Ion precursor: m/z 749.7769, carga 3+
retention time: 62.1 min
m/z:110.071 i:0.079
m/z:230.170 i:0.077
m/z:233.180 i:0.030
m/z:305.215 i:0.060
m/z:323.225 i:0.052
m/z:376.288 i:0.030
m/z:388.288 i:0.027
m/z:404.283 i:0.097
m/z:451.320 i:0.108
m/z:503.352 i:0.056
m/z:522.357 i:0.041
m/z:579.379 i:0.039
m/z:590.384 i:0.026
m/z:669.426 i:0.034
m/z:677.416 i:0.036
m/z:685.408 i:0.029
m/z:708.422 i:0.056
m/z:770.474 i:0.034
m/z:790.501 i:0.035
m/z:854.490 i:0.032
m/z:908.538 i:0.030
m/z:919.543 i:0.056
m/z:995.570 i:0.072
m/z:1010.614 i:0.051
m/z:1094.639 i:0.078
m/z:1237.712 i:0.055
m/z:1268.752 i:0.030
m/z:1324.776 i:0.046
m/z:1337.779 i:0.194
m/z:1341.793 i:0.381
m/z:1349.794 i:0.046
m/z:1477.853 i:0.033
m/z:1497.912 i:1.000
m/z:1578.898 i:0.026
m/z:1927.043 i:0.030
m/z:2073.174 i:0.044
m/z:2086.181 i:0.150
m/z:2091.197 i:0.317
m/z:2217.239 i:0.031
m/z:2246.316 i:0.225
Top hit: [+304.2071]-GSEK[+304.2071]PLEQTFAK[+304.2071]
Certainty: highly likely
PTMs: a TMTpro tag on the N-terminus, a TMTpro tag on K4 and a TMTpro tag on K12
Formula: C83[13C]21H170N18[15N]6O29
Monoisotopic mass: 2246.3092 Da
Share of listed intensity explained: 13%
Cleavages seen: 6 of 11
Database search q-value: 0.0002
Protein match: Phosphatidylinositol-3-phosphatase SAC1 (Sacm1l, Q9ES21)
Protein positions: 312-323
Organism: Rattus norvegicus
Order not fixed by the main ion series: G1-K4, P5-E7
Matched peaks: tag ion at 305.22; y1 at 451.32; y2 at 522.36; y3 at 669.43; y4 at 770.47; b10-H2O 2+ at 854.49; b4 at 1010.61; y8 at 1237.71; b7 at 1349.79; b8 at 1477.85; b9 at 1578.90
Another precursor seems to contribute: [+304.2071]-VVSSIEQK[+304.2071] (2+), giving b2 at 503.35; y2 at 579.38; b3 at 590.38; b4 at 677.42; y3 at 708.42; b5 at 790.50; y5 at 908.54; b6 at 919.54; y6 at 995.57; y7 at 1094.64

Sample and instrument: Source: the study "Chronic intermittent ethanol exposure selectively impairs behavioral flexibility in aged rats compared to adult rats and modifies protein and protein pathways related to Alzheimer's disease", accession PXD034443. Sampled organism(s): Rattus norvegicus. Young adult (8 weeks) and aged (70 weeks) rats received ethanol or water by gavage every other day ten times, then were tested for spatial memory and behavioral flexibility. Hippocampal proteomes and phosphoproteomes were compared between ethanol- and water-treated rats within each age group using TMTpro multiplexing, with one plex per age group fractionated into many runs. Sample conditions: material: hippocampus; time: young adult (8 weeks old at start); tmt mix: ethanol gavage and water gavage rats; fraction: 6. Digestion: trypsin. Instrument for these spectra: Q Exactive HF.